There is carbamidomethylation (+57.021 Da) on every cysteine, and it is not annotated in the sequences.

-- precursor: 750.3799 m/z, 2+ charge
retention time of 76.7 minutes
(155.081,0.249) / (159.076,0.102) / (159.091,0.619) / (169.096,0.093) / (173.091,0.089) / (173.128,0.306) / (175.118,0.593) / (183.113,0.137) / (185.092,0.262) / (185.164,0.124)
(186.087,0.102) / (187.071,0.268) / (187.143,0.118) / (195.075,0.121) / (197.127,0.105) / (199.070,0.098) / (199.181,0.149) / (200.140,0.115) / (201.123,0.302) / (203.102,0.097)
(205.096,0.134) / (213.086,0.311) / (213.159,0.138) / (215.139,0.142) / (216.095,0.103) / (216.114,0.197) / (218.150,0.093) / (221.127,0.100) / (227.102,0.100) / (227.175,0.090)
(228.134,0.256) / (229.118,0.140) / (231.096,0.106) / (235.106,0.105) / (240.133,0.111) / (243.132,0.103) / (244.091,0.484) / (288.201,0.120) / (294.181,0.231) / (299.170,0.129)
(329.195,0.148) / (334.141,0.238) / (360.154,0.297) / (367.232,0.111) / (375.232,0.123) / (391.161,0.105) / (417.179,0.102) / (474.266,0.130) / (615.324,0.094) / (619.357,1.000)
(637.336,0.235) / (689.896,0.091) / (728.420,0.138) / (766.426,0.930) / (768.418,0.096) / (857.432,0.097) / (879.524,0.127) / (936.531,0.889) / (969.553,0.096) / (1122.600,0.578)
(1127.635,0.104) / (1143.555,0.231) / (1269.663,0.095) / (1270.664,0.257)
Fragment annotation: {"y1 +R": 175.118, "y2 +L": 288.201, "y3 +S": 375.232, "y5 +PF": 619.357, "y6 +F": 766.426, "y7 +I": 879.524, "y8 +G": 936.531, "y10 +GE": 1122.600, "y11 +F": 1269.663, "b2 +ET": 231.096, "b2-H2O": 213.086, "b3-H2O": 360.154, "b4-H2O": 417.179, "a2": 203.102, "GEG internal": 244.091, "FGE internal": 334.141, "FGEG internal": 391.161}
Proposed peptide: ETFGEGIFPFSLR, 99%
Mass error: -0.3 ppm | Backbone bonds with an ion: 9 of 12 | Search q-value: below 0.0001 | Source protein: NADH:ubiquinone oxidoreductase intermediate-associated protein 30 domain-containing protein (PTTT1_LOCUS7131, A0A8J9S0T5) | Organism: Phaeodactylum tricornutum | Order not shown by the fragments: E1-T2, G4-E5, P9-F10

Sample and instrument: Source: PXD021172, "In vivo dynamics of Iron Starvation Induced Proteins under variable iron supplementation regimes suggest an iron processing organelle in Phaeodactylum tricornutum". The material is from Phaeodactylum tricornutum. Sample conditions: material: cells. Proteolysis was carried out with trypsin. These spectra were measured on Q Exactive Plus.